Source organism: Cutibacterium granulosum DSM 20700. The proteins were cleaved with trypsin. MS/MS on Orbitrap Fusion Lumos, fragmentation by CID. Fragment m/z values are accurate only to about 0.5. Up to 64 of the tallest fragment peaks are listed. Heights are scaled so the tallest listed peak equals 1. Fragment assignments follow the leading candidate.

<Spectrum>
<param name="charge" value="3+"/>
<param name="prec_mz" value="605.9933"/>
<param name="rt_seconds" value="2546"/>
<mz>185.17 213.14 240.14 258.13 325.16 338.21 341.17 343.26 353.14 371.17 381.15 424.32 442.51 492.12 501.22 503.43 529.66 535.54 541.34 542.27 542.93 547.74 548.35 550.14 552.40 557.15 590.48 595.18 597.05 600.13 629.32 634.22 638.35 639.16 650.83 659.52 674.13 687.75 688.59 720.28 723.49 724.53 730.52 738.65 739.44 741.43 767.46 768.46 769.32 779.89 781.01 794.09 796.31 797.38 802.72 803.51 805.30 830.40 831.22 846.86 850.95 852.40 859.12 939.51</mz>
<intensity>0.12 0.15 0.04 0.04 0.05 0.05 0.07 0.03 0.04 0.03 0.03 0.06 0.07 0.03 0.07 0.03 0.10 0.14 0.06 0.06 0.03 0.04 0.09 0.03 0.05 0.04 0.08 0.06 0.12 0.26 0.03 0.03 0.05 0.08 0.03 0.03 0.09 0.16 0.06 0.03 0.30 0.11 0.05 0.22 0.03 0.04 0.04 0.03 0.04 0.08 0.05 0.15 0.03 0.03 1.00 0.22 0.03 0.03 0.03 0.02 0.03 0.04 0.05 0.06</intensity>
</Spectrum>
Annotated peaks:
mz,ion
638.35,y10²⁺
674.13,y11²⁺
738.65,y12²⁺
802.72,y13²⁺
535.54,y13³⁺
213.14,b2
341.17,b3
541.34,b5
185.17,a2
600.13,parent-H2O³⁺
Rank 1: LVQEAYEVLQDPQKR
Certainty: 0.99
Close rivals: n/a
Modifications: none
Formula: C80H130N22O26
Calculated mass: 1814.9527 Da
Precursor mass error: +3.0 ppm
Explained intensity: 40%
Bonds covered: 4 of 14
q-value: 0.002
From protein: Chaperone protein DnaJ (dnaJ, U1F3L4)
Taxon: Cutibacterium granulosum
Order taken from the database: L1-V2, Y6-R15